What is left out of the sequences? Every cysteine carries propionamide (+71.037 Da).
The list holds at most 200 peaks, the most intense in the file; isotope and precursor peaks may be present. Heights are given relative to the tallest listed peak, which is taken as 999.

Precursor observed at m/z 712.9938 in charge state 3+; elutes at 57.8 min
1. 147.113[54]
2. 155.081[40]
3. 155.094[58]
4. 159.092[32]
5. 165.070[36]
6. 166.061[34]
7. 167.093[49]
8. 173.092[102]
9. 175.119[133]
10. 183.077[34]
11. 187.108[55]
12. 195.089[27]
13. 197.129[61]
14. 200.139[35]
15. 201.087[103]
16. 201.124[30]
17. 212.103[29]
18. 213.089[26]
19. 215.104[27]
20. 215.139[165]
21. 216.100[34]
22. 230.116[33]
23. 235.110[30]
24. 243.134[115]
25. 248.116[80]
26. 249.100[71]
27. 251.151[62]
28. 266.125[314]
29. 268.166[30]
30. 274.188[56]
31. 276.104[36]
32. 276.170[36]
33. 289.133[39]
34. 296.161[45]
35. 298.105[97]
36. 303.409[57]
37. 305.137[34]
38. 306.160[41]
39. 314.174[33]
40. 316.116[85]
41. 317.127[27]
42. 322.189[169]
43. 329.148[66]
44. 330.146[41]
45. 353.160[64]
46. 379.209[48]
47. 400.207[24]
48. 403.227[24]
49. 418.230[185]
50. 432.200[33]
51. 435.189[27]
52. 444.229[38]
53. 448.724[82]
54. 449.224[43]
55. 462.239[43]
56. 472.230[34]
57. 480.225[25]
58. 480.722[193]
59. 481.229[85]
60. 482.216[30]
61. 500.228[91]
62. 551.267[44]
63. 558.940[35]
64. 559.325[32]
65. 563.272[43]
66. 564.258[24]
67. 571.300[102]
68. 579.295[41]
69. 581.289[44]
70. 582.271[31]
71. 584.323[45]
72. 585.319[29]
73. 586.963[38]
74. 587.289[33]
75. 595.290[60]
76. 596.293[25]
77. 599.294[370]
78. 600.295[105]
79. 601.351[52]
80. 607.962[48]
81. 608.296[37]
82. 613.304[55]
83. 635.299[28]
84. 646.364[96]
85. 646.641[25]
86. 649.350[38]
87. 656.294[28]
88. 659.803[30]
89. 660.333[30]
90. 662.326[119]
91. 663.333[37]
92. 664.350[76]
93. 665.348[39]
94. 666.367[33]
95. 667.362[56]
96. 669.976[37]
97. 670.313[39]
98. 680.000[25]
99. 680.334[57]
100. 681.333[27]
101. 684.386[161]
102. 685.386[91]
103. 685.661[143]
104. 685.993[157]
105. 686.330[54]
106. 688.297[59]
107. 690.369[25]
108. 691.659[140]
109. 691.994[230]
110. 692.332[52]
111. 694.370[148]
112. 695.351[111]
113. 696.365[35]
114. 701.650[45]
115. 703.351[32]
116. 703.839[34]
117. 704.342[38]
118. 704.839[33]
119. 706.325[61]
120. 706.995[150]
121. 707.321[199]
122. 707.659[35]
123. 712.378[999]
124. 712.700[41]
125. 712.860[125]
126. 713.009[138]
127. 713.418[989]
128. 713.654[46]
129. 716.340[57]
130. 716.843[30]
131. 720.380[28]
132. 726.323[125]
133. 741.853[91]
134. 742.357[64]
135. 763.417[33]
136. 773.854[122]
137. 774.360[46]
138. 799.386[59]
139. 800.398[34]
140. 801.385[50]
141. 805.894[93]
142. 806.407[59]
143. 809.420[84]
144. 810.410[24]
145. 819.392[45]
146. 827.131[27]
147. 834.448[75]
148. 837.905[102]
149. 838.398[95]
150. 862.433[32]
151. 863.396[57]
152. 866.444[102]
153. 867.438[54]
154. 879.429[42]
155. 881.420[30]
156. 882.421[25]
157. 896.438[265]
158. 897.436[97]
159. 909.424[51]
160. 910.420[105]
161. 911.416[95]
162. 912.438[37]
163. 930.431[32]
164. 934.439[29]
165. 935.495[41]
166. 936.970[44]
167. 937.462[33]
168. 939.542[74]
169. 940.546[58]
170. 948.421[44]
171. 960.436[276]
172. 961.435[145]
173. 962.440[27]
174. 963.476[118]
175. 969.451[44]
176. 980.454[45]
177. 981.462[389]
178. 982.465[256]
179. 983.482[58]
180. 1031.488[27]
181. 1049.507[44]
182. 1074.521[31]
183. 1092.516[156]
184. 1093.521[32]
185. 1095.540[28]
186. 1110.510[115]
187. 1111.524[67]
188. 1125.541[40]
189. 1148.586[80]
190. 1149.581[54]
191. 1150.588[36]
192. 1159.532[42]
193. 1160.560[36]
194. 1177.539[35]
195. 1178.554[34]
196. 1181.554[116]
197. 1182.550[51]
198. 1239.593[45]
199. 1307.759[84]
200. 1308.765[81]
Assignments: y1 +R at 175.119, y2 +F at 322.189, y4 +QE at 579.295, y5 +M[+15.9949] at 726.323, y6 +H at 863.396, y6²⁺ at 432.200, y7 +P at 960.436, y7²⁺ at 480.722, y10²⁺ +ETQ at 659.803, y11²⁺ +L at 716.340, y12²⁺ +D at 773.854, y13²⁺ +K at 837.905, y14³⁺ +F at 607.962, b2 +EA at 201.087, b3 +D at 316.116, b7 at 819.392, b8 +E at 948.421, b10 +TQ at 1177.539, b12²⁺ +PH at 706.325, y5-CH4SO at 662.326, y6-CH4SO at 799.386, y7-CH4SO at 896.438, y7-CH4SO²⁺ at 448.724, y9-CH4SO at 1125.541, y12-CH4SO²⁺ at 741.853, b2-H2O at 183.077, b3-H2O at 298.105, b6-H2O at 688.297, b7-H2O at 801.385, b8-H2O at 930.431, b9-H2O at 1031.488, b10-H2O at 1159.532, a2 at 173.092, prec-CH4SO³⁺ at 691.659, prec-H2O³⁺ at 706.995, int. ADFK at 462.239, y7-CH4SO²⁺+i at 449.224, y14³⁺+i at 608.296, y5-CH4SO+i at 663.333, prec-CH4SO³⁺+i at 691.994, prec-CH4SO³⁺+2i at 692.332, y11²⁺+i at 716.843, y12-CH4SO²⁺+i at 742.357, y12²⁺+i at 774.360, y7-CH4SO+i at 897.436, y7+i at 961.435, y7+2i at 962.440
Shortlist:
- EADFKDLETQPHM[+15.9949]QEFR, 99%
Mods: oxidation on M13
Chemical formula: C92H137N25O32S
Backbone bonds with an ion: 13 of 16

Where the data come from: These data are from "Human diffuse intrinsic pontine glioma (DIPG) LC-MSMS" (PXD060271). The analysed material came from Homo sapiens. Enzyme used for proteolysis: trypsin. These are HCD spectra acquired on Q Exactive HF.